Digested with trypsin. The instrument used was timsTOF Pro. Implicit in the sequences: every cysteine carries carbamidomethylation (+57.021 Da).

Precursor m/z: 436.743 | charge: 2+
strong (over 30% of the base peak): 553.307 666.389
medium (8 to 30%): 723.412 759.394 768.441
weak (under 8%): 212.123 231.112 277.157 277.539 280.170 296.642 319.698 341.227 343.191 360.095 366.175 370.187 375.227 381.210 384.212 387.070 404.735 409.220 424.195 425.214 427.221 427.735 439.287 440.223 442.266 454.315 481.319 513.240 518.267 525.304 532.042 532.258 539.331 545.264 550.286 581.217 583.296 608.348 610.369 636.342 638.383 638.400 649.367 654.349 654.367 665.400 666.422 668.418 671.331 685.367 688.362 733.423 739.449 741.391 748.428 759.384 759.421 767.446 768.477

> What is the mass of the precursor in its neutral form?
871.471 Da. Working: subtract the proton mass 1.00728 from the m/z, then multiply by 2.

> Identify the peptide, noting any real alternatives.
IARPDLTS
Reliability: firm

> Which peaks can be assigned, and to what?
553.307: b5; 666.389: b6; 759.394: y7; 688.362: y6; 440.223: internal ARPD; 341.227: b3; 671.331: y6-NH3; 277.157: b5++; 532.258: y5; 427.735: precursor-H2O++; 649.367: b6-NH3; 741.391: y7-H2O

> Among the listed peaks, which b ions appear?
b3, b5 and b6.

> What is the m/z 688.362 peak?
m/z 688.362 = y6; the last 6 residues (RPDLTS), charge 1+.